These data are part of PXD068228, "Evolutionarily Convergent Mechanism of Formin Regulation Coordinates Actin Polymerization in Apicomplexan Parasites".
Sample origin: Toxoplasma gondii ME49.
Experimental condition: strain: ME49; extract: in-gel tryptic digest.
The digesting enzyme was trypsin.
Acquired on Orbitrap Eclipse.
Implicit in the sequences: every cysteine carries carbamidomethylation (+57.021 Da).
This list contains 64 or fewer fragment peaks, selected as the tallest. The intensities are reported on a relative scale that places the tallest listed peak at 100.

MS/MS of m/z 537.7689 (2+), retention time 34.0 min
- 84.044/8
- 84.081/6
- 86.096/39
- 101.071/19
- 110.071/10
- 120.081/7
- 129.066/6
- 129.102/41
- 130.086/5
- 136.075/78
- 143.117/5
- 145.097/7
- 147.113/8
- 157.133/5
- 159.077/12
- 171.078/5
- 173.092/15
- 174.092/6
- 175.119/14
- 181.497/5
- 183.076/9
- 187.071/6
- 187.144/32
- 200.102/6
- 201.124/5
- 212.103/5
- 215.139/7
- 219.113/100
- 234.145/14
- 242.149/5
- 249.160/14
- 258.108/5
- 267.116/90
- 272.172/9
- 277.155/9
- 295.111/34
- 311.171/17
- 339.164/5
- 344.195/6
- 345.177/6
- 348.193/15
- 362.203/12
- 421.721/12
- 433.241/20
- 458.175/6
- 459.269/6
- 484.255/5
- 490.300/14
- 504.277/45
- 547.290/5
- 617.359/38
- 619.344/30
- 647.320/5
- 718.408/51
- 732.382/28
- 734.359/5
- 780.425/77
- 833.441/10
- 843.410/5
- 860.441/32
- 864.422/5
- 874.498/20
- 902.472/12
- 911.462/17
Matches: {"YMYLAAQSK": "99%"}
Modified residues: none | Chemical formula: C49H75N11O14S | Theoretical neutral mass: 1073.5216 Da | Precursor mass error: +1.6 ppm | Intensity explained: 53% | Bond coverage: 8 of 8 | Protein match: DNA topoisomerase I (TGME49_234360, S8F040) | Organism: Toxoplasma gondii | Neutral mass: 1073.523 Da | Residues whose order the peaks leave open: none
Fragment ions:
  147.113 y1
  234.145 y2
  362.203 y3
  433.241 y4
  504.277 y5
  617.359 y6
  780.425 y7
  911.462 y8
  295.111 b2
  458.175 b3
  129.102 y1-H2O
  130.086 y1-NH3
  344.195 y3-H2O
  345.177 y3-NH3
  267.116 a2
  200.102 int AQ
  249.160 int YL-CO
  277.155 int YL
  348.193 int YLA
  84.044 imm(Q-NH3)
  84.081 imm(K-NH3)
  86.096 imm(L/I)
  101.071 imm(Q)
  136.075 imm(Y)
Probably mixed in: EAGVVETTLR (2+), giving y1 175.119, b3 258.108, y4 490.300, y5 619.344, y6 718.408, y8 874.498